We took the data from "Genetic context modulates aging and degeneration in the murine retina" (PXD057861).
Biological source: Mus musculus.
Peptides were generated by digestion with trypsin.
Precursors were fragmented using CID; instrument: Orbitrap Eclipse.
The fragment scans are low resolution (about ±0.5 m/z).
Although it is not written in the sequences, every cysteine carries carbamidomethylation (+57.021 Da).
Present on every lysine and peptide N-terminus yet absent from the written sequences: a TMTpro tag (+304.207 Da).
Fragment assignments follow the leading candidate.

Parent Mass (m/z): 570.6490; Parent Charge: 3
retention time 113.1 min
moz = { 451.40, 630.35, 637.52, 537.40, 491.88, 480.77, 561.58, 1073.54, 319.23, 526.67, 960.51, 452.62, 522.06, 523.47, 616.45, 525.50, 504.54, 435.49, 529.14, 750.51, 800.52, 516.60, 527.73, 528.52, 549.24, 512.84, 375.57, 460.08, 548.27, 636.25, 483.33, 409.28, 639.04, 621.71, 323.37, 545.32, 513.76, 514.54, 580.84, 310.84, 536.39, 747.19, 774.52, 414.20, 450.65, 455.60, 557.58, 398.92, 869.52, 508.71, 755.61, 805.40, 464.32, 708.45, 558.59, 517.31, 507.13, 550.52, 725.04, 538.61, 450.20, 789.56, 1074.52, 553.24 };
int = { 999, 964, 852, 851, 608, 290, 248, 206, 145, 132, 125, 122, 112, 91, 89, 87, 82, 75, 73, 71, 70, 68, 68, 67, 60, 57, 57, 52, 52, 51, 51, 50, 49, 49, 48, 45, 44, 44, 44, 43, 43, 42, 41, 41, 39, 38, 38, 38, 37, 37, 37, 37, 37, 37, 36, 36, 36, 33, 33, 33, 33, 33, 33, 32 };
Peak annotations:
451.40  y1 +K
637.52  y2 +W
319.23  y2 2+
750.51  y3 +L
512.84  y5 2+ +NC
800.52  b4
960.51  b5 +C
480.77  b5 2+
1073.54  b6 +L
537.40  b6 2+
630.35  b7 2+ +W
504.54  y5-NH3 2+
1074.52  b6 isotope
Proposed peptide: SFFNCLWK 98%
Mods: only the fixed ones; Intensity explained: 58%; Bond coverage: 5 of 7; Organism: Mus musculus; Observed mass: 1708.925 Da; Residues whose order the peaks leave open: S1-F3